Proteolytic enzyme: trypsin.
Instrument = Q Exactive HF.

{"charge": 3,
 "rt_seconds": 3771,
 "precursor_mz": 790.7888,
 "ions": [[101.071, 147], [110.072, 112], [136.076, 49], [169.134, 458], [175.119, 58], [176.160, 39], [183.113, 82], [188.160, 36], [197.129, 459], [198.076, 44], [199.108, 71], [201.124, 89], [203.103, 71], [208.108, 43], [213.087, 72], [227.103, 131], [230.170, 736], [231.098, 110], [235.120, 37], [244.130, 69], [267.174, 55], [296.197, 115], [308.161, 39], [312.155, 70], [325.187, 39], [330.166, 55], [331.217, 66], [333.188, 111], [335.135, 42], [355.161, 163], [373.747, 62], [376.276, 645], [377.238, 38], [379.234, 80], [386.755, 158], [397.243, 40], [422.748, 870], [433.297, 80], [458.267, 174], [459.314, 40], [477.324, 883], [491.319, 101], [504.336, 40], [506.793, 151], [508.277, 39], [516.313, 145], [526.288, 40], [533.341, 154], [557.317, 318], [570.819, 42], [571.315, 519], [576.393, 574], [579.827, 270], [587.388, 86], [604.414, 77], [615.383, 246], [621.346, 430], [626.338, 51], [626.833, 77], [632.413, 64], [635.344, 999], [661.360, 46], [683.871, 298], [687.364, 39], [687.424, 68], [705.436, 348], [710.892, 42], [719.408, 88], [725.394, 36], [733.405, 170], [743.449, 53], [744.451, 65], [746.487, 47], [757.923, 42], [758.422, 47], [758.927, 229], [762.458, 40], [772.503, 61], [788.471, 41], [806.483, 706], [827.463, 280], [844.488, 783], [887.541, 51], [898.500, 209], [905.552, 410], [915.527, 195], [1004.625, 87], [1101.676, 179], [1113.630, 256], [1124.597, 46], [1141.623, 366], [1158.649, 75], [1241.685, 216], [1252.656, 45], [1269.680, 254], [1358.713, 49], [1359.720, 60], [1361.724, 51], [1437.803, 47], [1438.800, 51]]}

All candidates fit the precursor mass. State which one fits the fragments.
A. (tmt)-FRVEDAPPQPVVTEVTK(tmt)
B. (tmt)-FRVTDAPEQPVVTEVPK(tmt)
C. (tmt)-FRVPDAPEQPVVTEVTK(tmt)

C, sequence (tmt)-FRVPDAPEQPVVTEVTK(tmt).

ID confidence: firm, 99%
Labelled peaks: immonium Q = 101.071, int(VP-CO) = 169.134, int(VT-H2O) = 183.113, int(VP) = 197.129, int(PE-CO) = 199.108, int(VT) = 201.124, int(TE-CO) = 203.103, int(PD) = 213.087, int(PE) = 227.103, whole tag = 230.170, int(TE) = 231.098, b2++ = 267.174, int(PVV) = 296.197, int(VPD) = 312.155, int(QPV) = 325.187, int(VTE) = 330.166, int(PEQ) = 355.161, y1 = 376.276, b1 = 377.238, int(PVVT) = 397.243, b5++ = 422.748, b6++ = 458.267, y2-H2O = 459.314, y2 = 477.324, b7++ = 506.793, b2-NH3 = 516.313, int(PVVTE) = 526.288, b2 = 533.341, b8++ = 571.315, y3 = 576.393, a3 = 604.414, b3-NH3 = 615.383, b9-H2O++ = 626.338, b9-NH3++ = 626.833, b3 = 632.413, b9++ = 635.344, b10++ = 683.871, y4-H2O = 687.424, y4 = 705.436, y11-H2O++ = 719.408, b11++ = 733.405, y5-H2O = 788.471, y5 = 806.483, b5-NH3 = 827.463, b5 = 844.488, y6-H2O = 887.541, b6-NH3 = 898.500, y6 = 905.552, b6 = 915.527, y7 = 1004.625, y8 = 1101.676, a8 = 1113.630, b8-NH3 = 1124.597, b8 = 1141.623, a9 = 1241.685, b9-NH3 = 1252.656, b9 = 1269.680, y11-NH3 = 1438.800